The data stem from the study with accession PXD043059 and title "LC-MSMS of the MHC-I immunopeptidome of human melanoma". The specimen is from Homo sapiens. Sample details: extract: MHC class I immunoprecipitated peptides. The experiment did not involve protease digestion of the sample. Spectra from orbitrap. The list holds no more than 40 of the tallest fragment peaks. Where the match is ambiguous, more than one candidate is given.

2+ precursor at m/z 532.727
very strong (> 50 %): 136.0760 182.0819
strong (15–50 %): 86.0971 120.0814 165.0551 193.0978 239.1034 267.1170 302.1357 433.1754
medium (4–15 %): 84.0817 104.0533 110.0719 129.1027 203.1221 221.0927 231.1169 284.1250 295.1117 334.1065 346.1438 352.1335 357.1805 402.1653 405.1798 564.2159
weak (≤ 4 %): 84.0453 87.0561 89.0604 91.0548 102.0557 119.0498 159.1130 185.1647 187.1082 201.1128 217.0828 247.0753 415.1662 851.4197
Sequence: VSDMVMYGY
Confidence in the match: secure
Also possible: none found
Molecular formula: C47H69N9O15S2 | Calculated monoisotopic mass: 1063.4355 Da | Bond coverage: 6 of 8 | Protein match: Bifunctional polynucleotide phosphatase/kinase (PNKP, Q96T60) | Location: 474-482 | Taxon: Homo sapiens | Measured neutral mass: 1063.439 Da
Peak identities:
* 104.0533 = M immonium
* 136.0760 = Y immonium
* 159.1130 = a_2
* 182.0819 = y_1
* 187.1082 = b_2
* 203.1221 = int(MV-CO)
* 221.0927 = y_2-H2O
* 231.1169 = int(MV)
* 239.1034 = y_2
* 247.0753 = int(DM)
* 267.1170 = int(MY-CO)
* 284.1250 = b_3-H2O
* 295.1117 = int(MY)
* 302.1357 = b_3
* 334.1065 = int(SDM)
* 346.1438 = int(DMV)
* 352.1335 = int(MYG)
* 402.1653 = y_3
* 405.1798 = a_4
* 415.1662 = b_4-H2O
* 433.1754 = b_4